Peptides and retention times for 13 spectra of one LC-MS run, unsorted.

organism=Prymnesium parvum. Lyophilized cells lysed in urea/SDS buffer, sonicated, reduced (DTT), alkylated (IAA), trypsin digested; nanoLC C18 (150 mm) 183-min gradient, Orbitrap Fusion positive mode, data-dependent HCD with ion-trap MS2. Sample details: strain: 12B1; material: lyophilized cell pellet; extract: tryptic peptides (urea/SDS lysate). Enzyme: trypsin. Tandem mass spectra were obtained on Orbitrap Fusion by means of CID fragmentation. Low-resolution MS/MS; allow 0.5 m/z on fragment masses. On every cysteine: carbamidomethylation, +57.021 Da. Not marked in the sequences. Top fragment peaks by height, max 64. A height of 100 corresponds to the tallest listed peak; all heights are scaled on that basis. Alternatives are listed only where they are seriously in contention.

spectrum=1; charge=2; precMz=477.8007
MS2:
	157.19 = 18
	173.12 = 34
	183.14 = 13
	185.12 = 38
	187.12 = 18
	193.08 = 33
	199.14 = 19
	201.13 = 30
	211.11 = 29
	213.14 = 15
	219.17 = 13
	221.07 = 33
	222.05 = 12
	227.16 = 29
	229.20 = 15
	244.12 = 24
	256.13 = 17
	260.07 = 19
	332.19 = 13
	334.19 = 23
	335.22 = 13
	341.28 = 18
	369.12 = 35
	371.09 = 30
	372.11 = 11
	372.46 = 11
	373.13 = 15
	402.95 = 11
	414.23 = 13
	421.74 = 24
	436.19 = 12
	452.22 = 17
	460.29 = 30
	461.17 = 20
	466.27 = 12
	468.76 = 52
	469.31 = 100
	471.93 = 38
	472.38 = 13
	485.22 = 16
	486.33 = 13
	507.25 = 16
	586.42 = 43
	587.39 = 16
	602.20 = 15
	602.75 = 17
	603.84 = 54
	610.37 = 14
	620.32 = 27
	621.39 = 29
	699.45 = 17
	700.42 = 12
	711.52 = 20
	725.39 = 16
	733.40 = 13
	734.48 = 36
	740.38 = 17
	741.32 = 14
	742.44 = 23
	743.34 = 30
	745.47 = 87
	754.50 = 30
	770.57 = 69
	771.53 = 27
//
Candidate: LAALTLQPK - firm, 99%
Peak identities:
m/z 770.57: y7
m/z 468.76: parent-H2O 2+
m/z 586.42: y5
m/z 185.12: b2
m/z 369.12: b4
m/z 227.16: y2-NH3
m/z 771.53: y7 M+1
m/z 244.12: y2
m/z 711.52: b7
m/z 157.19: a2
m/z 256.13: b3
m/z 699.45: y6
m/z 452.22: b5-H2O
m/z 587.39: y5 M+1
m/z 485.22: y4
Retention time: 59.5 min

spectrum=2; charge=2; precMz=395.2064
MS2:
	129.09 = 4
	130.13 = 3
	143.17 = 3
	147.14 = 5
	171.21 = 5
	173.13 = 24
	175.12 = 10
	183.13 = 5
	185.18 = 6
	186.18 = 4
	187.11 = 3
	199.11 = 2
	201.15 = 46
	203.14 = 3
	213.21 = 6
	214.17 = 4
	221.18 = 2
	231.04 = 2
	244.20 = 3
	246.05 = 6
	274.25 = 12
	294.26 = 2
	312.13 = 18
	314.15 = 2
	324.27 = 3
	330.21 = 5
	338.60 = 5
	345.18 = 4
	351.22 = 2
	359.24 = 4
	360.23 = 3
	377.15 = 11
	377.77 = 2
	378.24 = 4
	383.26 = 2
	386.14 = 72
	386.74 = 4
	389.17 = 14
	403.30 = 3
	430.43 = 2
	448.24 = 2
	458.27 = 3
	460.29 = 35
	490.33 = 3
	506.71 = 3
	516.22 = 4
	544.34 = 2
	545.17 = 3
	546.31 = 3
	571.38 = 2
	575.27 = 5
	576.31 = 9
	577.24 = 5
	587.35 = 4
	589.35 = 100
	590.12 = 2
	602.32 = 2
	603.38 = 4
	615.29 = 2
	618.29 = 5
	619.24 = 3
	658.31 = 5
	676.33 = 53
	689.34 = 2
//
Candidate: ISEGEVR - firm, 99%
Peak identities:
m/z 589.35: y5
m/z 386.14: parent-H2O 2+
m/z 676.33: y6
m/z 201.15: b2
m/z 460.29: y4
m/z 173.13: a2
m/z 312.13: b3-H2O
m/z 274.25: y2
m/z 175.12: y1
m/z 183.13: b2-H2O
m/z 330.21: b3
m/z 658.31: y6-H2O
m/z 516.22: b5
m/z 403.30: y3
m/z 571.38: y5-H2O
m/z 615.29: b6
Retention time: 17.3 min

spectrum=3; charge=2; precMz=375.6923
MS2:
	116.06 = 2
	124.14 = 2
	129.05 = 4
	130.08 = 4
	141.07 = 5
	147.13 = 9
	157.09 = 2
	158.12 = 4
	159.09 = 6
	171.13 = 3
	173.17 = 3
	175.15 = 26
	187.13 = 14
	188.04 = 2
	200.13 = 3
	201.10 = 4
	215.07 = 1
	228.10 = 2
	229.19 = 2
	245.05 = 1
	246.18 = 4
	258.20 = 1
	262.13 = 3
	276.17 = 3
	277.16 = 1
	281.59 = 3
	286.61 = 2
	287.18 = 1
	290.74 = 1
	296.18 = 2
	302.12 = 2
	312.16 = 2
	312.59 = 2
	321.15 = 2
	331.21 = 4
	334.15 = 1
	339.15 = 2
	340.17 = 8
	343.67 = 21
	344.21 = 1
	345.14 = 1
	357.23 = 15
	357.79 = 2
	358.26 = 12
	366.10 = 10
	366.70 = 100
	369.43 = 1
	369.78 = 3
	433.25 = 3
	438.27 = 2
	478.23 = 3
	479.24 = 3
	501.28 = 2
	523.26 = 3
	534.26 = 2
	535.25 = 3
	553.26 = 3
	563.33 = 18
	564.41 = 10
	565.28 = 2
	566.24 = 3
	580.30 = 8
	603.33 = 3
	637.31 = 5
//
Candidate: LGTACTK - good, 95%
Peak identities:
m/z 366.70: parent-H2O 2+
m/z 563.33: y5-NH3
m/z 147.13: y1
m/z 580.30: y5
m/z 637.31: y6
m/z 130.08: y1-NH3
m/z 171.13: b2
Retention time: 3.4 min

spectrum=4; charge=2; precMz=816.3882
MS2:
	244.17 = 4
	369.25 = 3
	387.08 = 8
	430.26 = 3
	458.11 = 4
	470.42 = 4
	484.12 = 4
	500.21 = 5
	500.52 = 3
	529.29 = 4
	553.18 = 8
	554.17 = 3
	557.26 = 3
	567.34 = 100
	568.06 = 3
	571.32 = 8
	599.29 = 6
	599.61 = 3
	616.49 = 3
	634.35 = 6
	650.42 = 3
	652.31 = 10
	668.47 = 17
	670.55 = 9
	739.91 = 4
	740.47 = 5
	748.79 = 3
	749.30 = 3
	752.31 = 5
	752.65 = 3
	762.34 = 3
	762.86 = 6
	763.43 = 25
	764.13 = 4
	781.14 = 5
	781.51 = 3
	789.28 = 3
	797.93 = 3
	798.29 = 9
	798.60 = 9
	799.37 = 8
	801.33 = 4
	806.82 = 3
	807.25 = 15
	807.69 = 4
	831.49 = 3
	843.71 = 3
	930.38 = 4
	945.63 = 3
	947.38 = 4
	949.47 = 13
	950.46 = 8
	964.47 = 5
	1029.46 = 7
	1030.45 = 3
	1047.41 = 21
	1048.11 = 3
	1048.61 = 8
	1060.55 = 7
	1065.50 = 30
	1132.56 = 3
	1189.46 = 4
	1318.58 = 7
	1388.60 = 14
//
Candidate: LTVEEDNYTPPEPK - firm, 99%
Peak identities:
m/z 567.34: y5
m/z 1065.50: b9
m/z 1047.41: b9-H2O
m/z 668.47: y6
m/z 807.25: parent-H2O 2+
m/z 1388.60: b12
m/z 1318.58: y11
m/z 1060.55: y9
m/z 964.47: b8
m/z 470.42: y4
m/z 1189.46: y10
m/z 801.33: b7
m/z 244.17: y2
m/z 947.38: b8-NH3
m/z 831.49: y7
m/z 945.63: y8
m/z 650.42: y6-H2O
Retention time: 62.2 min

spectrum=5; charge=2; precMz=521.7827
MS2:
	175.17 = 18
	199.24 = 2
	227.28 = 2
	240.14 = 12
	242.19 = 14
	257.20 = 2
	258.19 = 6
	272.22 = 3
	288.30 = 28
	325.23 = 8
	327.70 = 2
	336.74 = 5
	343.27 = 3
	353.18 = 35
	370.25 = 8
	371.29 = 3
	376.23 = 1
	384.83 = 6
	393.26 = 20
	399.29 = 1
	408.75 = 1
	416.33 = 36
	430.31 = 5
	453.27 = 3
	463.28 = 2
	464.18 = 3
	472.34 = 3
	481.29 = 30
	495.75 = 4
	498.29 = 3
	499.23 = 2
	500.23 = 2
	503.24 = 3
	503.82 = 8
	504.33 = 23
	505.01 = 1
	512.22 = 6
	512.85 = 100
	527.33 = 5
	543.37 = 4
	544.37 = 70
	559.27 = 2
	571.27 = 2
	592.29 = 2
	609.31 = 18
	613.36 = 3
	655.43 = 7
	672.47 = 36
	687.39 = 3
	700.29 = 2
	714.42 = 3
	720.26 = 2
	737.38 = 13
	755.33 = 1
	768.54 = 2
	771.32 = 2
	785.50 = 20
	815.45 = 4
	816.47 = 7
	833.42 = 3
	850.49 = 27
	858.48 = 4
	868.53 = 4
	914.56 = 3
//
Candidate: EQLQQQLR - firm, 99%
Peak identities:
m/z 512.85: parent-H2O 2+
m/z 544.37: y4
m/z 672.47: y5
m/z 416.33: y3
m/z 353.18: b3-H2O
m/z 481.29: b4-H2O
m/z 288.30: y2
m/z 850.49: b7-H2O
m/z 393.26: y6 2+
m/z 785.50: y6
m/z 609.31: b5-H2O
m/z 175.17: y1
m/z 737.38: b6-H2O
m/z 240.14: b2-H2O
m/z 655.43: y5-NH3
m/z 258.19: b2
m/z 527.33: y4-NH3
m/z 336.74: y5 2+
m/z 868.53: b7
m/z 371.29: b3
m/z 343.27: a3
Retention time: 32.2 min

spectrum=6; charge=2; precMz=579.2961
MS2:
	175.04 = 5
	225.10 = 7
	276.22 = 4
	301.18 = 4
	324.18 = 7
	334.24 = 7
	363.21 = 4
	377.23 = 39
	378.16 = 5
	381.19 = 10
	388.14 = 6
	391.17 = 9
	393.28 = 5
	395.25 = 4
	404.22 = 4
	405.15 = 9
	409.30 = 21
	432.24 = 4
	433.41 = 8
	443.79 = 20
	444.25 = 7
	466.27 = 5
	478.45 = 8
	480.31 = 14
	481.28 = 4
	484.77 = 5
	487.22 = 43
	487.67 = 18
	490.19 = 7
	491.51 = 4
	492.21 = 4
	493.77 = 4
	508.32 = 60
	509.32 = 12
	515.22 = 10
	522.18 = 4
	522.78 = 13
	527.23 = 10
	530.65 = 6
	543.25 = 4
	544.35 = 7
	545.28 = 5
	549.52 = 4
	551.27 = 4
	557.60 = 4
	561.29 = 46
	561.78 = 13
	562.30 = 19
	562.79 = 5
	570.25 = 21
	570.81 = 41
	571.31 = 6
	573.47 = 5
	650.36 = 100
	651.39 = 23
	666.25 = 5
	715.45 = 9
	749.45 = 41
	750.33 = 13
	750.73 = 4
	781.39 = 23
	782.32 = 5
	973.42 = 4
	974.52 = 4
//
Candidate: LASHVASDTTR - firm, 99%
Peak identities:
m/z 650.36: y6
m/z 508.32: b5
m/z 561.29: b6-H2O or y5-H2O
m/z 487.22: y9 2+
m/z 749.45: y7
m/z 377.23: y3
m/z 781.39: b8
m/z 651.39: y6 M+1
m/z 409.30: b4
m/z 570.25: parent-H2O 2+
m/z 443.79: y8 2+
m/z 480.31: a5
m/z 750.33: y7 M+1
m/z 522.78: y10 2+
m/z 509.32: b5 M+1
m/z 381.19: a4
m/z 391.17: b4-H2O
m/z 478.45: y9-H2O 2+
m/z 666.25: b7
m/z 378.16: y3 M+1
m/z 175.04: y1
m/z 782.32: b8 M+1
m/z 973.42: y9
m/z 492.21: y4
m/z 276.22: y2
Retention time: 11.2 min

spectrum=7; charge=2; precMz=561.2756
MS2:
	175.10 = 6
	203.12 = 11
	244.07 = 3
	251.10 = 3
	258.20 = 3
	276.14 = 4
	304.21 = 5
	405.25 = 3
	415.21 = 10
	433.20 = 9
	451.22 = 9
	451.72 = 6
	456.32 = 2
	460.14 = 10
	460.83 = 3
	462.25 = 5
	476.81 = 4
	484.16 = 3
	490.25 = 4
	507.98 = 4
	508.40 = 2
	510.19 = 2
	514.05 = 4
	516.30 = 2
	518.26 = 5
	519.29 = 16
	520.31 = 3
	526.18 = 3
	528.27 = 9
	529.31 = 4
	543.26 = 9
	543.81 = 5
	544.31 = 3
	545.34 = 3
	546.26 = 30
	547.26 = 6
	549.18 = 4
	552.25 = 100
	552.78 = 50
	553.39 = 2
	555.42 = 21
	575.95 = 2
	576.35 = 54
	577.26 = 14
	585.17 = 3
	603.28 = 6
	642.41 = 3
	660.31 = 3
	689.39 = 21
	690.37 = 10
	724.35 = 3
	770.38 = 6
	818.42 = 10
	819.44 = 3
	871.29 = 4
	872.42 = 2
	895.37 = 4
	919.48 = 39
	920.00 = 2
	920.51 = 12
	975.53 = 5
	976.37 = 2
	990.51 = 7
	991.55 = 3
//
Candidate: MATELGGSVEK - firm, 99%
Peak identities:
m/z 552.25: parent-H2O 2+
m/z 576.35: y6
m/z 919.48: y9
m/z 546.26: b5
m/z 689.39: y7
m/z 519.29: y5
m/z 577.26: y6 M+1
m/z 203.12: b2
m/z 818.42: y8
m/z 415.21: b4-H2O
m/z 690.37: y7 M+1
m/z 460.14: y9 2+
m/z 433.20: b4
m/z 451.22: y9-H2O 2+
m/z 528.27: b5-H2O
m/z 990.51: y10
m/z 603.28: b6
m/z 547.26: b5 M+1
m/z 175.10: a2
m/z 975.53: b10
m/z 304.21: b3
m/z 462.25: y4
m/z 518.26: a5
m/z 405.25: a4
m/z 258.20: y2-H2O
m/z 991.55: y10 M+1
m/z 819.44: y8 M+1
m/z 520.31: y5 M+1
m/z 660.31: b7
m/z 976.37: b10 M+1
Retention time: 39.6 min

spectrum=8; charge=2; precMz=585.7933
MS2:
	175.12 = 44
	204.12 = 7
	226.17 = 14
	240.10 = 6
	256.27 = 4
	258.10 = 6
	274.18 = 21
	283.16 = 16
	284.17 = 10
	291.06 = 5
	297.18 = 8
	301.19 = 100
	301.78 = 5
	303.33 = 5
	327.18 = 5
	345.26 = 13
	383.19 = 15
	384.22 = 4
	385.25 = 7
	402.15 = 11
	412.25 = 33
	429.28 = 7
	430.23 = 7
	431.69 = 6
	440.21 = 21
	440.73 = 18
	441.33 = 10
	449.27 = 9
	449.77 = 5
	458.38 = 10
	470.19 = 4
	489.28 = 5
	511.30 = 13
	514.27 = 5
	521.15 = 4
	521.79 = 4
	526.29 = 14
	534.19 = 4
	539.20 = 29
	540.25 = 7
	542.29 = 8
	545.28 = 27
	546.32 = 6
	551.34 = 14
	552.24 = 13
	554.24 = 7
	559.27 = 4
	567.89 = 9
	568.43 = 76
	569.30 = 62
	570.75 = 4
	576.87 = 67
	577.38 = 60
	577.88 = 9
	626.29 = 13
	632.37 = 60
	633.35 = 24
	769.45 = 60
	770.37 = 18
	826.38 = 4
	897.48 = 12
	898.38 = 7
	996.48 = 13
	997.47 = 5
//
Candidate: SGEQHSSLAVR - firm, 99%
Peak identities:
m/z 576.87: parent-H2O 2+
m/z 769.45: y7
m/z 632.37: y6
m/z 175.12: y1
m/z 539.20: b5
m/z 545.28: y5
m/z 633.35: y6 M+1
m/z 274.18: y2 or b3
m/z 770.37: y7 M+1
m/z 626.29: b6
m/z 996.48: b10
m/z 345.26: y3
m/z 897.48: y8
m/z 402.15: b4
m/z 458.38: y4
m/z 449.27: y8 2+ or b9 2+
m/z 542.29: y10 2+
m/z 898.38: y8 M+1
m/z 540.25: b5 M+1
m/z 546.32: y5 M+1
m/z 997.47: b10 M+1
m/z 327.18: y3-H2O
m/z 826.38: b8
m/z 521.15: b5-H2O
Retention time: 14.2 min

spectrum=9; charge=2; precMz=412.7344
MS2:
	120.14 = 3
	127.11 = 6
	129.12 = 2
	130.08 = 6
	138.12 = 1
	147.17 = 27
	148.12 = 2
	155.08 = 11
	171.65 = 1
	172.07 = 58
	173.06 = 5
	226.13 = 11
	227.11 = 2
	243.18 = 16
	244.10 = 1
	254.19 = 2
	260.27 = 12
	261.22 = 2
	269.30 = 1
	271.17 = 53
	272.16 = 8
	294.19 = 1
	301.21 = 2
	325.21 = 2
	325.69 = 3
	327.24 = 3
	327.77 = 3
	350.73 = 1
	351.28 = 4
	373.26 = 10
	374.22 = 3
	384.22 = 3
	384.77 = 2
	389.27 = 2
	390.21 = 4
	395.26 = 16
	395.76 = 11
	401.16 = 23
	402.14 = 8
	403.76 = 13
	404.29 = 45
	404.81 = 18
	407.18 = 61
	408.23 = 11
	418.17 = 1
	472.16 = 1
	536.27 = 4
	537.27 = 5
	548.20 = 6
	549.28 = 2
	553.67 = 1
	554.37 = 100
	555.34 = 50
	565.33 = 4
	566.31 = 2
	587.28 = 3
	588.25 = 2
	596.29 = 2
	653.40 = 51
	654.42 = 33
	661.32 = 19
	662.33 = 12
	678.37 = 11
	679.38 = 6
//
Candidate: GNVFFLK - firm, 99%
Peak identities:
m/z 554.37: y4
m/z 407.18: y3
m/z 172.07: b2
m/z 271.17: b3
m/z 653.40: y5
m/z 147.17: y1
m/z 401.16: b4-NH3
m/z 661.32: b6-NH3
m/z 243.18: a3 or y2-NH3
m/z 403.76: parent-H2O 2+
m/z 260.27: y2
m/z 678.37: b6
m/z 155.08: b2-NH3
m/z 408.23: y3 M+1
m/z 402.14: b4-NH3 M+1
m/z 679.38: b6 M+1
m/z 130.08: y1-NH3
m/z 548.20: b5-NH3
m/z 565.33: b5
m/z 327.24: y5 2+
m/z 384.22: y6 2+
m/z 120.14: imm F
m/z 549.28: b5-NH3 M+1
m/z 129.12: y1-H2O
m/z 566.31: b5 M+1
Retention time: 79.0 min

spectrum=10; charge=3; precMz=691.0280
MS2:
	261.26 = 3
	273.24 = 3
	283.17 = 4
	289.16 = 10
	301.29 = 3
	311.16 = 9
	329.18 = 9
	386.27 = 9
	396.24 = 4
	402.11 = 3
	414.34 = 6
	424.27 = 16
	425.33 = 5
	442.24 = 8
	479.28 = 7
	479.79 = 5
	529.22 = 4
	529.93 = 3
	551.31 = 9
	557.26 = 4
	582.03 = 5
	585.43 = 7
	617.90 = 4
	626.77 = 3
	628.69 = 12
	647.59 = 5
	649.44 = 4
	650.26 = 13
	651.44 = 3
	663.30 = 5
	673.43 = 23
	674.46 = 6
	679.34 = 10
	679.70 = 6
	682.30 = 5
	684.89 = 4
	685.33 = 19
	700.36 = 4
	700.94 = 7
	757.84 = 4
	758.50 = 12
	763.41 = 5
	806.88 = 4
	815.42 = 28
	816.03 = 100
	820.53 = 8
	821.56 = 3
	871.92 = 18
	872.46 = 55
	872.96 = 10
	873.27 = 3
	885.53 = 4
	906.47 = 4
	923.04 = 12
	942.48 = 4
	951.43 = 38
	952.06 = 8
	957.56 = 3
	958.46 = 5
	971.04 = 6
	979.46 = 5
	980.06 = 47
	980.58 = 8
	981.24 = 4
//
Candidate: LGGTIDDTELVHGLVFTQR - firm, 99%
Peak identities:
m/z 872.46: y15 2+
m/z 951.43: y17 2+
m/z 815.42: y14 2+
m/z 685.33: parent-H2O 3+
m/z 424.27: b5-H2O
m/z 650.26: y5 or y11 2+
m/z 551.31: y4
m/z 311.16: b4-H2O
m/z 386.27: y3-H2O
m/z 329.18: b4
m/z 442.24: b5
m/z 820.53: y7
m/z 585.43: y10 2+
m/z 979.46: y18 2+
m/z 763.41: y6
m/z 425.33: b5-H2O M+1
m/z 700.36: y12 2+
m/z 557.26: b6
m/z 957.56: y8
m/z 821.56: y7 M+1
Retention time: 98.6 min

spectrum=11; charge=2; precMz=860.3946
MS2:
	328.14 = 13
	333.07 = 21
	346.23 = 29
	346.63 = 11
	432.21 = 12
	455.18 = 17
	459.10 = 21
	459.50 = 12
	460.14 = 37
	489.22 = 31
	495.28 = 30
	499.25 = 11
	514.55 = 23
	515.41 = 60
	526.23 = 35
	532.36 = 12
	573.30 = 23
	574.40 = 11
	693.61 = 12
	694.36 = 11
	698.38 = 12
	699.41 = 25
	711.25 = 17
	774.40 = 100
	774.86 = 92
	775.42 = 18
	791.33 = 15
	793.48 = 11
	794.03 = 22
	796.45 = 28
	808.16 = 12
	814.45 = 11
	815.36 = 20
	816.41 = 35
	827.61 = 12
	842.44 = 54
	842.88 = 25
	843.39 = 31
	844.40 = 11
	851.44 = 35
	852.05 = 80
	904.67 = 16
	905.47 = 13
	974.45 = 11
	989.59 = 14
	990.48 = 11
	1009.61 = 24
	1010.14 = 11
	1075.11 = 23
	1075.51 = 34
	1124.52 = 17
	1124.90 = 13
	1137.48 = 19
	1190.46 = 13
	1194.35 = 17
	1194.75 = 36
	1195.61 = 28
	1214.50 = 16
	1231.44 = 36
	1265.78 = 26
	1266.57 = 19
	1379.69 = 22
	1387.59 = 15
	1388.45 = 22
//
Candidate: GDPANAGQFCNVGVWK - firm, 99%
Peak identities:
m/z 774.40: y14 2+
m/z 1231.44: b12
m/z 1194.75: y10
m/z 526.23: b6
m/z 851.44: parent-H2O 2+
m/z 489.22: y4
m/z 1195.61: y10 M+1
m/z 1265.78: y11
m/z 1009.61: y8
m/z 1379.69: y12
m/z 333.07: y2
m/z 1137.48: y9
m/z 711.25: b8
m/z 455.18: b5
m/z 1214.50: b12-NH3
m/z 1387.59: b14
m/z 432.21: y3
m/z 694.36: b8-NH3
Retention time: 81.8 min

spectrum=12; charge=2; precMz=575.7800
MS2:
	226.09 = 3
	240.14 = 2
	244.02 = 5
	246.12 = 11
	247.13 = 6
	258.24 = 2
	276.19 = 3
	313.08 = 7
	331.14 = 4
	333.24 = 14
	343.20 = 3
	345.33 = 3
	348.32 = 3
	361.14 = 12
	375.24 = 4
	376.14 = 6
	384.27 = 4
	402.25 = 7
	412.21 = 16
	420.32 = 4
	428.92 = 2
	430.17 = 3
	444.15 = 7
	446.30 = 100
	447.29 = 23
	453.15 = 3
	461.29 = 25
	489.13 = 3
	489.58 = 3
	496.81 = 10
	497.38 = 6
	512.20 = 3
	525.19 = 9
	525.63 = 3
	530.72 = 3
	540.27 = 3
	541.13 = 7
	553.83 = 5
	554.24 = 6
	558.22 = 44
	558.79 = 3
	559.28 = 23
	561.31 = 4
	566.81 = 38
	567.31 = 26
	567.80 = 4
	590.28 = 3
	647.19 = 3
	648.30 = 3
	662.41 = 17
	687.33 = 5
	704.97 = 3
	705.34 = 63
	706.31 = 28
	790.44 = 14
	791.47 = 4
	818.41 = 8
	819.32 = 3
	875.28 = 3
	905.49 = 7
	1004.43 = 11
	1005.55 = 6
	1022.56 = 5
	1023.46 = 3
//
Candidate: TGSDKTDIGEK - firm, 99%
Peak identities:
m/z 446.30: y4
m/z 705.34: b7
m/z 566.81: parent-H2O 2+
m/z 706.31: b7 M+1
m/z 461.29: a5
m/z 447.29: y4 M+1
m/z 662.41: y6
m/z 790.44: y7
m/z 333.24: y3
m/z 361.14: b4
m/z 1004.43: b10
m/z 246.12: b3
m/z 496.81: y9 2+
m/z 525.19: y10 2+
m/z 818.41: b8
m/z 905.49: y8
m/z 1005.55: b10 M+1
m/z 687.33: b7-H2O
m/z 561.31: y5
m/z 791.47: y7 M+1
m/z 590.28: b6
m/z 819.32: b8 M+1
m/z 276.19: y2
m/z 343.20: b4-H2O
m/z 258.24: y2-H2O
Retention time: 5.9 min

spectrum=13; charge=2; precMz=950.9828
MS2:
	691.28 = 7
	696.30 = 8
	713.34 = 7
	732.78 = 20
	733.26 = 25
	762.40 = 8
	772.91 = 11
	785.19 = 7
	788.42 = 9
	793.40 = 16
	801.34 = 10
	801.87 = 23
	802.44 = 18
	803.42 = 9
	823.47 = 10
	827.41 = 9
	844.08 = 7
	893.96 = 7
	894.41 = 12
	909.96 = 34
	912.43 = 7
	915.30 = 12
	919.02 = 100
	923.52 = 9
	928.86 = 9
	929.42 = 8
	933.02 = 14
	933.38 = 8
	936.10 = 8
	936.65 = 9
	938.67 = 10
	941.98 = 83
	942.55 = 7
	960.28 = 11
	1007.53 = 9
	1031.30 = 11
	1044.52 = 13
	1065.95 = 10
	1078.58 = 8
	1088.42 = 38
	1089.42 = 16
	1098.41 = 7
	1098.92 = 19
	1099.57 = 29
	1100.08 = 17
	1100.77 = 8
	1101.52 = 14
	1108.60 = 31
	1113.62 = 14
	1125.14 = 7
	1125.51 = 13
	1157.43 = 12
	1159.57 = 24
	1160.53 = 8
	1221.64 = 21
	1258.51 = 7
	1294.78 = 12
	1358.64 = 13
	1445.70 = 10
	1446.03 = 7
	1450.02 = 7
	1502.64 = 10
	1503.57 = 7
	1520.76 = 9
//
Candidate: EGGIVSHLTALEEIASM(+15.99)K - firm, 99%
Peak identities:
m/z 941.98: parent-H2O 2+
m/z 1108.60: y10
m/z 1221.64: y11
m/z 793.40: b8
m/z 1358.64: y12
m/z 894.41: b9
m/z 772.91: y14 2+
m/z 823.47: y7
m/z 1445.70: y13
m/z 1007.53: y9
m/z 1520.76: b15
m/z 1078.58: b11
Retention time: 100.2 min